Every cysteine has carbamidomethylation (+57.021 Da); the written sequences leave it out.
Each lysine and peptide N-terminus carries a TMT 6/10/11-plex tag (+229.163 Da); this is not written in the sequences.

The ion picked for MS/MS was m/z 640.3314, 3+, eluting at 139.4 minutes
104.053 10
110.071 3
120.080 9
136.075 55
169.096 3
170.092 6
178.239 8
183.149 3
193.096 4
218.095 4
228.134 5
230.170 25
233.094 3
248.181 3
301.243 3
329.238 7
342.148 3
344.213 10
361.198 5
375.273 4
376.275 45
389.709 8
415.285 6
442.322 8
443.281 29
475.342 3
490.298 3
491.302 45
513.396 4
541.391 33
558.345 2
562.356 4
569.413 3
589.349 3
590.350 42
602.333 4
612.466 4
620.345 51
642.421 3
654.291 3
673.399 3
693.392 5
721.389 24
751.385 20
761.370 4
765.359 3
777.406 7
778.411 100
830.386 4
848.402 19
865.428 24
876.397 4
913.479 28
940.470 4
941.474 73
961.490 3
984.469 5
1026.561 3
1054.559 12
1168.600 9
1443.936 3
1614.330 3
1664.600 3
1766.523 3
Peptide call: NVFMGYLNMEDK
Chance of being right: 99%
Modifications: only the fixed ones; Calculated monoisotopic mass: 1917.9734 Da; Precursor error: -0.6 ppm; Share of listed intensity explained: 79%; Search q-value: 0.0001; From protein: Long-chain-fatty-acid--CoA ligase ACSBG1 (ACSBG1, A0ABI7Z3X1); Location: 592-603; Stretches of unproven order: none
Annotated peaks: {"y1+": 376.275, "y2+": 491.302, "y3+": 620.345, "y4+": 751.385, "y5+": 865.428, "b1+": 344.213, "b2+": 443.281, "b3+": 590.350, "b4+": 721.389, "b5+": 778.411, "b6+": 941.474, "b7+": 1054.559, "b8+": 1168.600, "y3-H2O+": 602.333, "y5-NH3+": 848.402, "y6-NH3+": 961.490, "a2+": 415.285, "a3+": 562.356, "a4+": 693.392, "a6+": 913.479, "a7+": 1026.561, "int. LN": 228.134, "Imm-M": 104.053, "Imm-F": 120.080, "Imm-Y": 136.075, "cleaved tag": 230.170}

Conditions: Sample origin: Felis catus. Peptides were generated by digestion with trypsin. The mass spectrometer was Orbitrap Fusion Lumos.